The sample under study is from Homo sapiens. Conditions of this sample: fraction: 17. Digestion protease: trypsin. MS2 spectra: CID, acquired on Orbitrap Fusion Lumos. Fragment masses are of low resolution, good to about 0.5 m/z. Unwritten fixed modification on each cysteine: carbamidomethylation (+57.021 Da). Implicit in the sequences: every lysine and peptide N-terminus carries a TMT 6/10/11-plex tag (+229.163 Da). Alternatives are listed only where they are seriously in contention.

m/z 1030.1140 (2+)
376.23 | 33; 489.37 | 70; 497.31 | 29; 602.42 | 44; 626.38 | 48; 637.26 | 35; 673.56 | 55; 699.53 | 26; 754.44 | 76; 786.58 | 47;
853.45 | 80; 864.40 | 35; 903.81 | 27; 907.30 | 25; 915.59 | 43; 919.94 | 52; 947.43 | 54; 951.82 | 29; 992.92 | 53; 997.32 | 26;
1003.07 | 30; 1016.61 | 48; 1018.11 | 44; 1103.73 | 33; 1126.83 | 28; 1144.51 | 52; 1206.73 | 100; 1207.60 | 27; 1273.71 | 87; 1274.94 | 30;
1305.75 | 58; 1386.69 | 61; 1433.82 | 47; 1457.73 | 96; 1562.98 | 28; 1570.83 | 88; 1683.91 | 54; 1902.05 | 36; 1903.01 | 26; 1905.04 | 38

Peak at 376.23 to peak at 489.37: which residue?
The observed gap, 113.14, agrees with the residue mass of leucine or isoleucine (L/I), 113.08.

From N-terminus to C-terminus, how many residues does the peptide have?
14 residues long.

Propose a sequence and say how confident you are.
GPIEQVYQEIAILK (prob. 99%)

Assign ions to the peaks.
376.23 → y1
489.37 → y2
497.31 → b3
602.42 → y3
626.38 → b4
673.56 → y4
754.44 → b5
786.58 → y5
853.45 → b6
915.59 → y6
1016.61 → b7
1144.51 → b8
1206.73 → y8
1207.60 → y8 M+1
1273.71 → b9
1305.75 → y9
1386.69 → b10
1433.82 → y10
1457.73 → b11
1562.98 → y11
1570.83 → b12
1683.91 → b13

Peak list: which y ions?
y1, y2, y3, y4, y5, y6, y8, y9, y10 and y11.

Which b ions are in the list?
b3, b4, b5, b6, b7, b8, b9, b10, b11, b12 and b13.